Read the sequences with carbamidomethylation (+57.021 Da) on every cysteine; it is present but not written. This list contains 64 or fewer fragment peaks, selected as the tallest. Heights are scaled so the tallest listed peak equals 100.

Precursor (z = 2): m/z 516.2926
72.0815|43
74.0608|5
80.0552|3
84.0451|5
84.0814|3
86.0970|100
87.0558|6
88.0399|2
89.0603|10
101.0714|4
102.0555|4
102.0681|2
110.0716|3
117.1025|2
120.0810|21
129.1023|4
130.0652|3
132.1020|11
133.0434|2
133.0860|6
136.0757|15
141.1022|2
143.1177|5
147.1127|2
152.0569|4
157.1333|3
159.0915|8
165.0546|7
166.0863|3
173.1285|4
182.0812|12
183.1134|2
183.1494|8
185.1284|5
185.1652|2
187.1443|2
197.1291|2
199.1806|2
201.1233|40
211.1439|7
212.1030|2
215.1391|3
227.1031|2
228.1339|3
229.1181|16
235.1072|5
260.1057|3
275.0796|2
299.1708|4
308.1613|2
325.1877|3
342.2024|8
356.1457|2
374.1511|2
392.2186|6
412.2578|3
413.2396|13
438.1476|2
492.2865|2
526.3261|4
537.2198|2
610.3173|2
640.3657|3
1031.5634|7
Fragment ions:
  86.10 imm L/I
  87.06 imm N
  88.04 a(1)
  136.08 imm Y
  157.13 int. IA-28
  182.08 y(1)
  183.15 int. PL-28
  185.13 int. IA
  201.12 a(2)
  211.14 int. PL
  212.10 int. NP
  228.13 int. LN
  229.12 b(2)
  299.17 int. ALN
  325.19 int. LNP
  342.20 b(3)
  392.22 y(3)
  412.26 int. IALN
  413.24 b(4)
  526.33 b(5)
  640.37 b(6)
Possible peptides:
1. DIIALNPLY (98%)
Mods: none
Monoisotopic mass: 1030.5699 Da
Precursor mass error: +0.7 ppm
Cleavages seen: 6 of 8
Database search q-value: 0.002
Species: Mus musculus
Residues the ladder does not order: D1-I2, P7-L8

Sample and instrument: Sample source (organism): Mus musculus. Conditions of this sample: strain: NOD; material: pancreatic islets. The protein sample was treated with trypsin for digestion. The instrument in this experiment was timsTOF. Note that fragments of known charge are reported as if singly charged.